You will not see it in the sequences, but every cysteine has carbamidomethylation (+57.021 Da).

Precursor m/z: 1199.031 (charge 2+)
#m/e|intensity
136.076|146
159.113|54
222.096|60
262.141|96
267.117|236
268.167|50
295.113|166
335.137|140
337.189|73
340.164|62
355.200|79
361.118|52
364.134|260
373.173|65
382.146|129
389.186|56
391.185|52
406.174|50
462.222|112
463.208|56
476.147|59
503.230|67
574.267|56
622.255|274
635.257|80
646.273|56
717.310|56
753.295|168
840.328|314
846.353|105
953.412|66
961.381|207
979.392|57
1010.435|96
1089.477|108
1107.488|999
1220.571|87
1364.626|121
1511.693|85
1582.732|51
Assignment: MYSVNGYAFGSLPGLSMCAEDK
Match confidence: very strong
Chemical formula: C104H157N25O34S3 | Calculated mass: 2396.0487 Da | Intensity explained: 84% | Protein: Ceruloplasmin (LOC113918504, A0A6J2CL08) | Residues: 258-279 | Measured neutral mass: 2396.047 Da | Residues whose order the peaks leave open: M1-Y2, V4-Y7, G10-S11, D21-K22
Interpreted peaks:
mz,ion
136.076,immonium Y
262.141,y2
267.117,a2
268.167,internal LPG
295.113,b2
335.137,internal NGY
355.200,internal GSLP
361.118,internal CAE
364.134,b3-H2O
373.173,y3-H2O
382.146,b3
389.186,internal GLSM
391.185,y3
406.174,internal NGYA
462.222,y4
463.208,b4-H2O
476.147,internal CAED
622.255,y5
635.257,b6-NH3
646.273,internal PGLSMC
753.295,y6
840.328,y7
953.412,y8
1010.435,y9
1089.477,y10-H2O
1107.488,y10
1220.571,y11
1364.626,y13
1511.693,y14
1582.732,y15

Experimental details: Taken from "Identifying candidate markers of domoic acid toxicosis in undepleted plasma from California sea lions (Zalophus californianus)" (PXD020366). The sample was prepared from Zalophus californianus. Plasma diluted, reduced (DTT), alkylated (chloroacetamide), LysC/trypsin digested, C18 spin-column cleanup; nanoLC C18 65 min gradient on Orbitrap Fusion Lumos, positive mode, data-dependent HCD, high-resolution MS1 and MS2, label-free MS1 quantification. Experimental condition: material: plasma, undepleted. Cleavage enzyme: trypsin. Instrument = Orbitrap Fusion Lumos.